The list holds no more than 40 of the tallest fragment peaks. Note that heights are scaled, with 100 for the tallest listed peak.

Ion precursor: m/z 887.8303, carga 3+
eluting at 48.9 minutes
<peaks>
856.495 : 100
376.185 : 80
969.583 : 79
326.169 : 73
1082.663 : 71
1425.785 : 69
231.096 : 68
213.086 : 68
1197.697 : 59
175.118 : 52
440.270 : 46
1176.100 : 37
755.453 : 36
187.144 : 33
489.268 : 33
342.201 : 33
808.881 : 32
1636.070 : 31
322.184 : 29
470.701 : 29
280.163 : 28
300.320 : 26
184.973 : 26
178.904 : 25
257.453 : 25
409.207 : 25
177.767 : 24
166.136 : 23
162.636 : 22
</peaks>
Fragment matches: 175.118 y1, 440.270 y3, 755.453 y6, 856.495 y7, 969.583 y8, 1082.663 y9, 1197.697 y10, 231.096 b2, 213.086 b2-H2O, 326.169 b3-H2O, 342.201 internal ILD, 376.185 internal LDF, 489.268 internal ILDF
Putative peptide: ETILDFILYKDIDILTTITHKR
Confidence in the match: highly likely
Not ruled out: n/a
Modifications: none | Chemical formula: C123H201N29O36 | Monoisotopic mass: 2660.4789 Da | Precursor error: -3.7 ppm | Explained intensity: 62% | From protein: UspA domain protein (Fjoh_2708, A5FGE1) | Organism: Flavobacterium johnsoniae | Neutral mass: 2660.469 Da | Stretches of unproven order: E1-T2, I3-I12, T17-T19, H20-K21

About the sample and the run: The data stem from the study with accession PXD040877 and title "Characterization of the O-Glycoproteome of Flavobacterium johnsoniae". Taxonomy: Flavobacterium johnsoniae UW101. The sample: strain: UW101; material: soluble fraction; extract: SDS-PAGE gel bands, trypsin digest. Proteolytic enzyme: trypsin. Note that the instrument was Orbitrap Fusion Lumos.